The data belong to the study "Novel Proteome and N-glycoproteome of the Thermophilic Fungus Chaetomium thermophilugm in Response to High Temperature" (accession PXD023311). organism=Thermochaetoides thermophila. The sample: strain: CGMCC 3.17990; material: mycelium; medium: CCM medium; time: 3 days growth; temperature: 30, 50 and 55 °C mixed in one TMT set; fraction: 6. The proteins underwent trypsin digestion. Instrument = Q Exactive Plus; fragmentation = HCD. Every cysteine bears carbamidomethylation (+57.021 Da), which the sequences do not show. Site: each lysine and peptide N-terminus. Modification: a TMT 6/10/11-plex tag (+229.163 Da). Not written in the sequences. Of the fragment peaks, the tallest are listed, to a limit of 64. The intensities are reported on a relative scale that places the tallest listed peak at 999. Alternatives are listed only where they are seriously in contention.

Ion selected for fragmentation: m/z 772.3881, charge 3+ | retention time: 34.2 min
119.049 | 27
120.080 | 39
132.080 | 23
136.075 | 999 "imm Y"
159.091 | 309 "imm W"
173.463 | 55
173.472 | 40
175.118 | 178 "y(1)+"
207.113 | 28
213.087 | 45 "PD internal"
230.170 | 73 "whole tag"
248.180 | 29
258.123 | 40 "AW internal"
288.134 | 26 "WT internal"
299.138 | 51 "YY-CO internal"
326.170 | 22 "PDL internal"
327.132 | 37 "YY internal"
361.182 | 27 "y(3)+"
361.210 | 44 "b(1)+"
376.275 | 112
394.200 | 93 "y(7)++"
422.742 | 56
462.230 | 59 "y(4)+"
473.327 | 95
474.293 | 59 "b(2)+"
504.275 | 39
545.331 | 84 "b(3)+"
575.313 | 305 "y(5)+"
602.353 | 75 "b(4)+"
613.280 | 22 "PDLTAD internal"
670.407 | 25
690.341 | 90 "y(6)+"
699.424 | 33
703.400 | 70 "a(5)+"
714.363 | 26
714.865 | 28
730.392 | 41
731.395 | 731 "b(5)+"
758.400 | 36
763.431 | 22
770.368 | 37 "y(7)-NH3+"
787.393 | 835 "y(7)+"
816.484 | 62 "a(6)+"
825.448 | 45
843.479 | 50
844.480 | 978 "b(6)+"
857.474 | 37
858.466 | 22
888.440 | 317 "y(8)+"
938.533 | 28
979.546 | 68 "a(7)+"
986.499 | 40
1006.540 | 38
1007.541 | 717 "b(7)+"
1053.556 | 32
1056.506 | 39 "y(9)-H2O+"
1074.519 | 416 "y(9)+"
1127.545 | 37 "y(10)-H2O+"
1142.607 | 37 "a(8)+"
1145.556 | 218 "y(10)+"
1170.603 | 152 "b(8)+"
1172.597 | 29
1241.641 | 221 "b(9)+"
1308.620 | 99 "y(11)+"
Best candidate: MLAGELYYAWTPDLTADR [99%]
Molecular formula: C103[13C]4H160N23[15N]O31S; Share of listed intensity explained: 88%; Backbone bonds with an ion: 16 of 17; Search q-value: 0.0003; From protein: Acetyltransferase-like protein (CTHT_0049340, G0SB91); Protein positions: 15-32; Order taken from the database: A16-D17